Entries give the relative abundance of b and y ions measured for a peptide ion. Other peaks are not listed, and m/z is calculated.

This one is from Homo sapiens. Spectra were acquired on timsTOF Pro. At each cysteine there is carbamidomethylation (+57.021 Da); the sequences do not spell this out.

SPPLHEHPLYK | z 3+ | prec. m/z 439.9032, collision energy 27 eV
310.176(230) y2;
423.260(316) y3;
462.240(358) y7^2+;
518.782(383) y8^2+;
520.313(999) y4;
567.309(453) y9^2+;
586.298(236) b10^2+;
615.835(300) y10^2+;
657.372(341) y5;
786.414(211) y6;
798.389(172) b7;
923.473(172) y7;
1036.557(89) y8

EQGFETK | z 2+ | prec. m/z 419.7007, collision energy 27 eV
248.160(892) y2;
377.203(719) y3;
524.271(702) y4;
581.293(999) y5;
709.352(371) y6

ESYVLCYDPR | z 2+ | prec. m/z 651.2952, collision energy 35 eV
272.172(493) y2;
380.145(999) b3;
479.214(365) b4;
550.262(672) y4;
592.298(410) b5;
710.293(563) y5;
823.377(800) y6;
922.445(455) y7;
1085.508(461) y8

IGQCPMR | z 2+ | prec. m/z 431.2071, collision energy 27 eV
299.171(88) b3;
403.212(628) y3;
459.202(119) b4;
556.255(119) b5;
563.243(530) y4;
691.301(348) y5;
748.323(999) y6

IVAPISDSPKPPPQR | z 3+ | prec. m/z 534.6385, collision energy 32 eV
400.230(142) y3;
410.245(231) y7^2+;
497.283(599) y4;
511.275(192) y9^2+;
553.316(115) b11^2+;
554.791(222) y10^2+;
594.336(999) y5;
611.333(241) y11^2+;
659.859(239) y12^2+;
695.378(348) y13^2+;
696.393(428) b7;
722.431(115) y6;
744.912(183) y14^2+;
819.484(472) y7;
906.516(204) y8;
1021.543(200) y9;
1108.575(163) y10;
1221.659(122) y11